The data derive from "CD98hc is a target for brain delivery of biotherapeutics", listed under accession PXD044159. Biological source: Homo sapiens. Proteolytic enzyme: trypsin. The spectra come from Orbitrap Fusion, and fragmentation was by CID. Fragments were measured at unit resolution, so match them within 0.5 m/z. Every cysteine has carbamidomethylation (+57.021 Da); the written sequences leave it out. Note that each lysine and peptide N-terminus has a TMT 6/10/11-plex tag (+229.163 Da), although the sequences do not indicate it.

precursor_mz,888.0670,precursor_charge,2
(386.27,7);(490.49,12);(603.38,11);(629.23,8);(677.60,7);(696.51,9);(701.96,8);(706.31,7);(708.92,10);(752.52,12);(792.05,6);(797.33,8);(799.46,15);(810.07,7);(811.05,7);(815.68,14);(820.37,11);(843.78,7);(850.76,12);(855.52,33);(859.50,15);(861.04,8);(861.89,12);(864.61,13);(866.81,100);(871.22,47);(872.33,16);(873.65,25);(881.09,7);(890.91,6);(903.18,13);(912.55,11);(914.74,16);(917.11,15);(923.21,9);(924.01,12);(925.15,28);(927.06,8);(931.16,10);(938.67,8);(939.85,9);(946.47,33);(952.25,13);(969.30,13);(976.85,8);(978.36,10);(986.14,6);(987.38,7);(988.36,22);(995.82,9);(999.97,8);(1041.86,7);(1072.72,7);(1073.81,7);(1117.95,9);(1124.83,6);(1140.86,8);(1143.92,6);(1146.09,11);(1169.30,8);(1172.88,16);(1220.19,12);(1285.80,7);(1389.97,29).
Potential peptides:
1. GVPQHLVLVLGGK [tentative]
Labelled peaks:
386.27 → b2
490.49 → y3
603.38 → y4
815.68 → y6
914.74 → y7
1073.81 → b8
1172.88 → b9
1285.80 → b10
1389.97 → y11